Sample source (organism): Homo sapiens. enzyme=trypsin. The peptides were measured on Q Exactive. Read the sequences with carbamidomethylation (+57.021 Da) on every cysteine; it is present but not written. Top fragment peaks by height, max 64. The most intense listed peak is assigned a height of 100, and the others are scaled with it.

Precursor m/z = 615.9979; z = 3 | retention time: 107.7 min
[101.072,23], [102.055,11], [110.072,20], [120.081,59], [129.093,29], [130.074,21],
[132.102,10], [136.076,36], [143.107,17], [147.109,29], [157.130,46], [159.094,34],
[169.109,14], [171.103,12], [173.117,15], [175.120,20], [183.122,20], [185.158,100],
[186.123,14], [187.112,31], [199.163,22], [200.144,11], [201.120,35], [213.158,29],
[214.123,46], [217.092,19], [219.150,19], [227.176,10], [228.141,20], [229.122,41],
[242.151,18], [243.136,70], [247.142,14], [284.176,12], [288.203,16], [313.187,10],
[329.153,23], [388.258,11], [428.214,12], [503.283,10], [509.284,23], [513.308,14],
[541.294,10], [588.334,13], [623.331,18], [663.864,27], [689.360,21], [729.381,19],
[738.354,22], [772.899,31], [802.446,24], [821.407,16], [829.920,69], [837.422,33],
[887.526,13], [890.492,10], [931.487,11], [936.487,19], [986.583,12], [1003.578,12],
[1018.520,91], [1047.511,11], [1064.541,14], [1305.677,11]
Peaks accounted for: 101.072 is Imm-Q, 110.072 is Imm-H, 201.120 is a2, 229.122 is b2, 284.176 is y2, 509.284 is y4, 541.294 is b5, 623.331 is y5, 738.354 is y6, 837.422 is y7, 936.487 is y8, 1047.511 is y9-NH3, 1064.541 is y9, 1305.677 is y11
Candidates, best first:
#1 LDVNVIQQVVDNPQHK (almost certain)
PTMs: none
Chemical formula: C80H132N24O26
Precursor mass error: -1.4 ppm
Backbone bonds with an ion: 9 of 15
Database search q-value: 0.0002
Peptide ends: one end was not made by the enzyme